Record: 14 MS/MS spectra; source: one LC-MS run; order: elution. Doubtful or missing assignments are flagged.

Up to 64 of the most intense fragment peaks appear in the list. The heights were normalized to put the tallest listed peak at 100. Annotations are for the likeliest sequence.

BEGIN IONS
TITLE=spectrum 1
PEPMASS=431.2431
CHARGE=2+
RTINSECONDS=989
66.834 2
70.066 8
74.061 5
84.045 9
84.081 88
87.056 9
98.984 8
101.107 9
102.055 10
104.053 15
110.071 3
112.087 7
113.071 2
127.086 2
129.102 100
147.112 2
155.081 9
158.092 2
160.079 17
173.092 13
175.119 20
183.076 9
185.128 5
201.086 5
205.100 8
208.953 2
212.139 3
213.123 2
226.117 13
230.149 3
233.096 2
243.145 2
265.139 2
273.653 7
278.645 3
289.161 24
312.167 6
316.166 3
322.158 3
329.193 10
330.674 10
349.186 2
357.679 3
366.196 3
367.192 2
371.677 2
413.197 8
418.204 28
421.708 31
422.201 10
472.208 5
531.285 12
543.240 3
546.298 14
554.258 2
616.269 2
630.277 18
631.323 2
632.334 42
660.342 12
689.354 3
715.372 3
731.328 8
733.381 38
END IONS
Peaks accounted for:
m/z 70.07: immonium P
m/z 74.06: immonium T
m/z 84.08: immonium K-NH3
m/z 101.11: a1
m/z 112.09: immonium R-NH3
m/z 158.09: y1-NH3
m/z 175.12: y1
m/z 212.14: b2-H2O
m/z 213.12: b2-NH3
m/z 230.15: b2
m/z 312.17: y3-NH3
m/z 329.19: y3
m/z 367.19: y7++
m/z 531.29: y5
m/z 632.33: y6
m/z 715.37: y7-H2O
m/z 733.38: y7
Possible peptides:
1. KTTTTPGR, 85%
Calculated monoisotopic mass: 860.4716 Da
Matched intensity: 37%
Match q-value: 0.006
Protein's organism: Macaca mulatta
Neutral mass: 860.472 Da
Order not fixed by the main ion series: P6-G7

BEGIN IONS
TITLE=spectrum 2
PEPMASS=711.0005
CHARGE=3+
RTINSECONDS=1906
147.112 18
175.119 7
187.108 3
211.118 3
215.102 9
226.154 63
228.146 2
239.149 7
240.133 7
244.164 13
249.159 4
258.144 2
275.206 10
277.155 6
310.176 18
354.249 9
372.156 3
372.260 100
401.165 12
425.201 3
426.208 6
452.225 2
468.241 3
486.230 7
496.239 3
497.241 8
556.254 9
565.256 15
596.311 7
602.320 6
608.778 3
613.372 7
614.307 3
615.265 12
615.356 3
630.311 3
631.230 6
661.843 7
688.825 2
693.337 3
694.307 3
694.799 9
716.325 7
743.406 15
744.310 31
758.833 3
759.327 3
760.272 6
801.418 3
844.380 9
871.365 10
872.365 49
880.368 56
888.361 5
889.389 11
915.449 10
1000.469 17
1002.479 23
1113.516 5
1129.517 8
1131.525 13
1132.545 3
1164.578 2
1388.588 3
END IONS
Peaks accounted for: nothing assigned
Possible peptides: unknown
Neutral mass: 2129.980 Da

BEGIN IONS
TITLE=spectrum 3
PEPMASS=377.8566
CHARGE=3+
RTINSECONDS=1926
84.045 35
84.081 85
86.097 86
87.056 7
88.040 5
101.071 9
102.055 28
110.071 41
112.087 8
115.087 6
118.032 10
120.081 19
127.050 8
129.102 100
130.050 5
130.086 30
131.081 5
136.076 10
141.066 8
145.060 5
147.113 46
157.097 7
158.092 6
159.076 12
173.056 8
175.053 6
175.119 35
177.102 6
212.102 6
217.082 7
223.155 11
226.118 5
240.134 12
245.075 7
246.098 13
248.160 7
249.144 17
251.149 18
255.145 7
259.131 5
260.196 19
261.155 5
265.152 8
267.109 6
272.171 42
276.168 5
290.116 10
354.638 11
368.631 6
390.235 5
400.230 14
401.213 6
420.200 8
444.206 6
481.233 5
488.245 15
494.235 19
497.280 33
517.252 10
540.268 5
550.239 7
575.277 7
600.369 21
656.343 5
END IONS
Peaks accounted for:
m/z 84.05: immonium E-H2O
m/z 84.08: immonium K-NH3
m/z 86.10: immonium L/I
m/z 88.04: immonium D
m/z 102.06: immonium E
m/z 129.10: y1-H2O
m/z 130.09: y1-NH3
m/z 131.08: a2
m/z 141.07: b2-H2O
m/z 147.11: y1
m/z 159.08: b2
m/z 390.24: y3
m/z 600.37: y5
Possible peptides:
1. TGDEEPLKDK, 80%
2. GEKELSSEPR, 10%
Neutral mass: 1130.548 Da

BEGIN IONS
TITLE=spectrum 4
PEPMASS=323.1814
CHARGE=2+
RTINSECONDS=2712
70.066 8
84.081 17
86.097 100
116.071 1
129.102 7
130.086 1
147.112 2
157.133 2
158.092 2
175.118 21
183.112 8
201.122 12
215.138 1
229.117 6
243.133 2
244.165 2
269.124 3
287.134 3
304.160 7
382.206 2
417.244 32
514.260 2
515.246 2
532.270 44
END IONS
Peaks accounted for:
m/z 70.07: immonium P
m/z 84.08: immonium K-NH3
m/z 86.10: immonium L/I
m/z 129.10: y1-H2O
m/z 130.09: y1-NH3
m/z 147.11: y1
m/z 183.11: b2-H2O
m/z 201.12: b2
m/z 514.26: y6-H2O
m/z 515.25: y6-NH3
m/z 532.27: y6
Possible peptides:
1. ISGPGSK, 60%
Neutral mass: 644.348 Da

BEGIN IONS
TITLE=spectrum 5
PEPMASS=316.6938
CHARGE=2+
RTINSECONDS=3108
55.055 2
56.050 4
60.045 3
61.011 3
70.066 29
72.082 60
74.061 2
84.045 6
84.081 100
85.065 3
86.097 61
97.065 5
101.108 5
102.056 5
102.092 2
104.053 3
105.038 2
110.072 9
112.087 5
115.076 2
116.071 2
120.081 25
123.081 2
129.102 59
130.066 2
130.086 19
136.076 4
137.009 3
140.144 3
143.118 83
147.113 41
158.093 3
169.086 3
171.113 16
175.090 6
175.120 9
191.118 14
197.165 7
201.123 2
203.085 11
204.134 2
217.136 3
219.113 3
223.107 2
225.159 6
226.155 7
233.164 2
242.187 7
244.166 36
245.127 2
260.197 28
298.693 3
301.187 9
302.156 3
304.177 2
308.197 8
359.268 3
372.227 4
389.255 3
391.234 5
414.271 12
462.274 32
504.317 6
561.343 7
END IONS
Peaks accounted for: nothing assigned
Possible peptides: none found
Neutral mass: 631.373 Da

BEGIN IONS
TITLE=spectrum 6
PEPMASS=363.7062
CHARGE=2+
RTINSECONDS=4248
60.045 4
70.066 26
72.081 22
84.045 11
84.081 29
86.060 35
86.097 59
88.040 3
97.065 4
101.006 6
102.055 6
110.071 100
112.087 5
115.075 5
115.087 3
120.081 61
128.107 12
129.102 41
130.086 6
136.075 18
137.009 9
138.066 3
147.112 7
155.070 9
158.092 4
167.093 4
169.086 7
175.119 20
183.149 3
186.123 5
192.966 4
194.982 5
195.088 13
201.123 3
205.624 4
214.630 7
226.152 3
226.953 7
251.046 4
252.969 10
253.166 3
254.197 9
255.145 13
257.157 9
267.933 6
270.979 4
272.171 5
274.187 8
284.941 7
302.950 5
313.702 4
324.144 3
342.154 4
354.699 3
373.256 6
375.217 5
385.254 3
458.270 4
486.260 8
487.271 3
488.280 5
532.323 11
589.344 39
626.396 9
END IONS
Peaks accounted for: nothing assigned
Possible peptides: no peptide assigned
Neutral mass: 725.398 Da

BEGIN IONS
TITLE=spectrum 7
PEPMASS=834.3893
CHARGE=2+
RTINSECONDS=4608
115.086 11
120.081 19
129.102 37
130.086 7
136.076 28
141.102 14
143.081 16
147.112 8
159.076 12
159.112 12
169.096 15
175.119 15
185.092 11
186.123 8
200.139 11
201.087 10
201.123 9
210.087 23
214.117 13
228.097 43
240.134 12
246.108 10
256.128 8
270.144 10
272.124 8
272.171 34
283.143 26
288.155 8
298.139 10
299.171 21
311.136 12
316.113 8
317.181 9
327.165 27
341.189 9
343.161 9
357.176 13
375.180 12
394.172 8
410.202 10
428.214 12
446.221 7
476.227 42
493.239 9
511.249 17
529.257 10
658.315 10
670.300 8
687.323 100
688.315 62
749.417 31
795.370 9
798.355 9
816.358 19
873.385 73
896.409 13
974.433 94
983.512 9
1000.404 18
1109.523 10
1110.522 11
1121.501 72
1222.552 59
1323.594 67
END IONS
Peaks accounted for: nothing assigned
Possible peptides: no peptide assigned
Neutral mass: 1666.764 Da

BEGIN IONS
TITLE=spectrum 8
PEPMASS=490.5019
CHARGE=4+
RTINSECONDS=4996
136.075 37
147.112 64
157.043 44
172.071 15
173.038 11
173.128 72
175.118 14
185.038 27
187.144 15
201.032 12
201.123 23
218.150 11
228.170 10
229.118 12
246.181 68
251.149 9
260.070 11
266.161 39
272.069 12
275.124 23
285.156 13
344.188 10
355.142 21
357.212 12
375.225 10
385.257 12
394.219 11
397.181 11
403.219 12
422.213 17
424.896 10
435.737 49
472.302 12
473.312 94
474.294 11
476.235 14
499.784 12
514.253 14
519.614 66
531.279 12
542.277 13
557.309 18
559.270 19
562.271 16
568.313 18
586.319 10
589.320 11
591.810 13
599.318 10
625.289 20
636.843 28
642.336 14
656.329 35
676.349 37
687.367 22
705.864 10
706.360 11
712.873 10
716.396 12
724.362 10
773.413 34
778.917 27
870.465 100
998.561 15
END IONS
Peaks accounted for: nothing assigned
Possible peptides: not identified
Neutral mass: 1957.978 Da

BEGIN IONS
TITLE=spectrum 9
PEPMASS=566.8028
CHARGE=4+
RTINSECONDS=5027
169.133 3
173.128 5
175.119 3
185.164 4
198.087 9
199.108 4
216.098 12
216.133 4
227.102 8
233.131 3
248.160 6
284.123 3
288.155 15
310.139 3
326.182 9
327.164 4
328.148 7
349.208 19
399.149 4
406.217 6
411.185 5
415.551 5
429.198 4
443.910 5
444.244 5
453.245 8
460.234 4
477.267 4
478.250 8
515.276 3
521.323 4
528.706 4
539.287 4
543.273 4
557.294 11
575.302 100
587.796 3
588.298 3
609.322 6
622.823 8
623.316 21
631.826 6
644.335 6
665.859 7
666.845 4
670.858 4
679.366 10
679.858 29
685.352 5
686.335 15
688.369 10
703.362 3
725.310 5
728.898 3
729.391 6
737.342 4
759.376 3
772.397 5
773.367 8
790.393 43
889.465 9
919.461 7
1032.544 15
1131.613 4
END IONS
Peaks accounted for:
m/z 198.09: b2-H2O
m/z 199.11: int. PE-CO
m/z 216.10: b2
m/z 216.13: int. SK
m/z 227.10: int. PE
m/z 248.16: y2
m/z 284.12: int. PGE
m/z 288.16: y5++
m/z 310.14: int. PET-H2O
m/z 326.18: b3-H2O
m/z 327.16: b3-NH3
m/z 328.15: int. PET
m/z 349.21: y3
m/z 399.15: int. PGED
m/z 429.20: int. PETT
m/z 460.23: y4-H2O
m/z 478.25: y4
m/z 557.29: y5-H2O
m/z 575.30: y5
m/z 587.80: b11-NH3++
m/z 588.30: b11-NH3++ M+1
m/z 622.82: b12-H2O++
m/z 623.32: b12-NH3++
m/z 631.83: b12++
m/z 679.37: b13-H2O++
m/z 679.86: b13-NH3++
m/z 685.35: y6-H2O
m/z 686.34: y6-NH3
m/z 688.37: b13++
m/z 703.36: y6
m/z 725.31: b7-NH3
m/z 728.90: b14-H2O++
m/z 729.39: b14-NH3++
m/z 773.37: y7-NH3
m/z 790.39: y7
m/z 889.47: y8
Possible peptides:
1. QSKPGEDLKHAALVSQPETTK, 90%
Calculated monoisotopic mass: 2263.1808 Da
Matched intensity: 75%
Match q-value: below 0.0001
Neutral mass: 2263.182 Da
Order not fixed by the main ion series: Q1-S2, K3-A12, T20-K21

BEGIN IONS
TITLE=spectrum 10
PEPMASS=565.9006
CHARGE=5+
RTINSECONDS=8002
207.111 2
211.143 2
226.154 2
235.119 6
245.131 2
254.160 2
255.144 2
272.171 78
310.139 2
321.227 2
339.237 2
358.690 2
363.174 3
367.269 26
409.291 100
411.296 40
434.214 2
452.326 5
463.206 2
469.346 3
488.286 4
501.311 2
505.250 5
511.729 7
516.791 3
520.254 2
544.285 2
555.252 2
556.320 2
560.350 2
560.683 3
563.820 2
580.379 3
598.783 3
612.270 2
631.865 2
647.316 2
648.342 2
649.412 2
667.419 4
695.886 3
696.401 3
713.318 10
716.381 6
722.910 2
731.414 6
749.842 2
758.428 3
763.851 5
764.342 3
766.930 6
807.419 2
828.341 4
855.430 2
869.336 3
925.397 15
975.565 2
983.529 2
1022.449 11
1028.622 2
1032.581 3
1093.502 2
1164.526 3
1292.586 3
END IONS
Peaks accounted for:
m/z 226.15: b2
m/z 254.16: y2-H2O
m/z 255.14: y2-NH3
m/z 272.17: y2
m/z 310.14: int. PPD
m/z 321.23: b3-H2O
m/z 339.24: b3
m/z 363.17: int. PHQ
m/z 434.21: int. PHQA
m/z 452.33: b4
m/z 505.25: int. PHQAA
m/z 555.25: int. PGERD
m/z 580.38: b5
m/z 598.78: y11++
m/z 631.87: b11++
m/z 647.32: y12++
m/z 648.34: b18+++
m/z 649.41: b6-H2O
m/z 667.42: b6
m/z 695.89: b12++
m/z 722.91: b13-NH3++
m/z 731.41: b13++
m/z 758.43: b14-NH3++
m/z 766.93: b14++
m/z 1028.62: b9
Possible peptides:
1. KPLLQSFTLPHQAAPPDTGPGERDPR, 99%
Calculated monoisotopic mass: 2824.4620 Da
Matched intensity: 33%
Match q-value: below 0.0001
Neutral mass: 2824.467 Da
Order not fixed by the main ion series: K1-P2, F7-L9, P10-H11, P16-T18, G19-D24, P25-R26

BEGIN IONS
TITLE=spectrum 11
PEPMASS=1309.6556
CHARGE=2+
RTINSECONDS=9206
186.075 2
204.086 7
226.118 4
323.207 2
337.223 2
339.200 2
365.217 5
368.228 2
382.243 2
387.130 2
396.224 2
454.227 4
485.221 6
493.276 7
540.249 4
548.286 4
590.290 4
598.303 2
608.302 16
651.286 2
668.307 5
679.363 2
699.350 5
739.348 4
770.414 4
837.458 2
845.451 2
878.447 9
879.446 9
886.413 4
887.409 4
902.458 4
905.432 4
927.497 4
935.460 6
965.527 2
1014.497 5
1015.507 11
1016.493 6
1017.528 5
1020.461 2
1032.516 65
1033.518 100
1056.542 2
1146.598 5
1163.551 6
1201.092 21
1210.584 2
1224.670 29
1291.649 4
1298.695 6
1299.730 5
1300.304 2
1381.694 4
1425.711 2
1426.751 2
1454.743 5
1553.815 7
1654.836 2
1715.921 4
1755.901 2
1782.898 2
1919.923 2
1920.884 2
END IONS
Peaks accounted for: nothing assigned
Possible peptides: unknown
Neutral mass: 2617.297 Da

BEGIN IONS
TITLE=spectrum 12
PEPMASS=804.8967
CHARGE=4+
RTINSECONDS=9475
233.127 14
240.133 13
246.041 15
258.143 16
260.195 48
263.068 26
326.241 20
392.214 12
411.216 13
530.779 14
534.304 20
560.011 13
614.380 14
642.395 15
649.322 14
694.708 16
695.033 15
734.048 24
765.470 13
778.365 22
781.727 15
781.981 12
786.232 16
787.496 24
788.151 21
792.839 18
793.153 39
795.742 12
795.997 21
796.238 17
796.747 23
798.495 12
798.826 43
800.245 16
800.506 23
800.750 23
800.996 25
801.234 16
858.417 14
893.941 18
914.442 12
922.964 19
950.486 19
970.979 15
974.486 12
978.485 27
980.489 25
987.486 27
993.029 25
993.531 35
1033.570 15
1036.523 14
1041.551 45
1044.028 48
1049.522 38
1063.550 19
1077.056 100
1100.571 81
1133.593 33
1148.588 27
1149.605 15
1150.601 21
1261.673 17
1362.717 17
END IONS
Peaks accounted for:
m/z 258.14: y2-NH3
m/z 263.07: b2
m/z 534.30: y4
m/z 649.32: y5
m/z 694.71: y19+++
m/z 778.37: y6
m/z 978.49: y8
m/z 993.03: y18++
m/z 993.53: y18++ M+1
m/z 1041.55: y19++
m/z 1049.52: y9
m/z 1077.06: y20++
m/z 1148.59: y10
m/z 1261.67: y11
m/z 1362.72: y12
Possible peptides:
1. DM[+15.9949]QGTEEEKAPPALFGHTLVASLEDMKQK, 90%
Calculated monoisotopic mass: 3215.5479 Da
Matched intensity: 30%
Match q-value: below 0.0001
Neutral mass: 3215.558 Da
Order not fixed by the main ion series: D1-M2, Q3-K9, P12-H17, S22-L23, M26-K29

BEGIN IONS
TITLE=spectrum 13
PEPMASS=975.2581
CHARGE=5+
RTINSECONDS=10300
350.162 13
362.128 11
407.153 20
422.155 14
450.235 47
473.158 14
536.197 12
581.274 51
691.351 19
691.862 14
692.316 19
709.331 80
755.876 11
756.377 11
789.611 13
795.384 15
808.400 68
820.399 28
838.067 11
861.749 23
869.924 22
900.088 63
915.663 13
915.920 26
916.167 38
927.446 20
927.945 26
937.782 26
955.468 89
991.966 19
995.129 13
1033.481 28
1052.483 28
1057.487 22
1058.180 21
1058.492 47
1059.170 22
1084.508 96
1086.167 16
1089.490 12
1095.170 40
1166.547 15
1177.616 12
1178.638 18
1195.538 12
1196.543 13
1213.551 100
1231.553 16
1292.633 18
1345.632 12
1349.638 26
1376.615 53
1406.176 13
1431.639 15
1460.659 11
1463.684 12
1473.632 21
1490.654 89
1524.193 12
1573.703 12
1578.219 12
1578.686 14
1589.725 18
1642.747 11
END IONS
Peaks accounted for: nothing assigned
Possible peptides: not identified
Neutral mass: 4871.254 Da

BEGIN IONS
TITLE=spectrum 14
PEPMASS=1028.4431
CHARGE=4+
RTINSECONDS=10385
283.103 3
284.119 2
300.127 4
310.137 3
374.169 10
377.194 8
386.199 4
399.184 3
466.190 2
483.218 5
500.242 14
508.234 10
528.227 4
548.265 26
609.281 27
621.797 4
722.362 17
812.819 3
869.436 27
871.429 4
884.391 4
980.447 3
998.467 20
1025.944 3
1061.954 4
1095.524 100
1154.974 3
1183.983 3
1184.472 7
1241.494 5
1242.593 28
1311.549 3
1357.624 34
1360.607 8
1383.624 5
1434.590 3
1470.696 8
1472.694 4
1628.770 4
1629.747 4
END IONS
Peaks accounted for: nothing assigned
Possible peptides: none found
Neutral mass: 4109.743 Da

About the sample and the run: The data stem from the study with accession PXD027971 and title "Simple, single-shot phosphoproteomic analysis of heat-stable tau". Species in the dataset: Macaca mulatta and Rattus norvegicus. The study develops an antibody-free, single-shot LC-MS/MS method to profile phosphorylation across the whole heat-stable tau protein, first in young versus aged rat frontal cortex and then in rhesus macaque prefrontal cortex. Macaques of different ages, young (<18 years) and aged (>18 years), including an aged animal with known low tau phosphorylation, were analysed. Each sample was run as total lysate and after TiO2 phosphopeptide enrichment, using either DTT or TCEP reduction. Experimental condition: material: dorsolateral prefrontal cortex; time: 25.3 years of age; age group: aged; extract: heat-stable fraction, total lysate (unenriched). The proteins had been digested by trypsin. The measurements were made on Q Exactive.